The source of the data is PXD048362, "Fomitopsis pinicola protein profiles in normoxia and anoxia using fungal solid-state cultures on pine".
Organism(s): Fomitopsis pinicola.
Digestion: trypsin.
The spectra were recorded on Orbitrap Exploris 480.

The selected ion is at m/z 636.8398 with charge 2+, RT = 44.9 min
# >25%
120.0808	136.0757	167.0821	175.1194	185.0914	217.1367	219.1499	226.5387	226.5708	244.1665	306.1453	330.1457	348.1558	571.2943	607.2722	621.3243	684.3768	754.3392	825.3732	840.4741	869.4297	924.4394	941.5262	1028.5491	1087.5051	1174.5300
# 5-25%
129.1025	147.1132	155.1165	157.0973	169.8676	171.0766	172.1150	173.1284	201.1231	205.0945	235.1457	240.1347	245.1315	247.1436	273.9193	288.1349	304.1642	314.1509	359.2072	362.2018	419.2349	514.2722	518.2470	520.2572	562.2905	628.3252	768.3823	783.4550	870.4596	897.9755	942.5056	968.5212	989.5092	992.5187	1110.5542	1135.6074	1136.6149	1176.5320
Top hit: MLSTGVLGPNAGR (0.99)
Formula: C53H93N17O17S
Calculated monoisotopic mass: 1271.6656 Da
Error: -0.4 ppm
Explained intensity: 26%
Bonds covered: 8 of 12
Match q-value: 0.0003
Neutral mass: 1271.665 Da
Stretches of unproven order: M1-L2, P9-G12
Annotated peaks: y1 +R at 175.12, y5 at 514.27, y6 +G at 571.29, y7 +L at 684.38, y8 +V at 783.46, y9 +G at 840.47, y10 +T at 941.53, y11 +S at 1028.55, b2 +ML at 245.13, b3-H2O at 314.15, a2 at 217.14, a3 at 304.16, prec-NH3 2+ at 628.33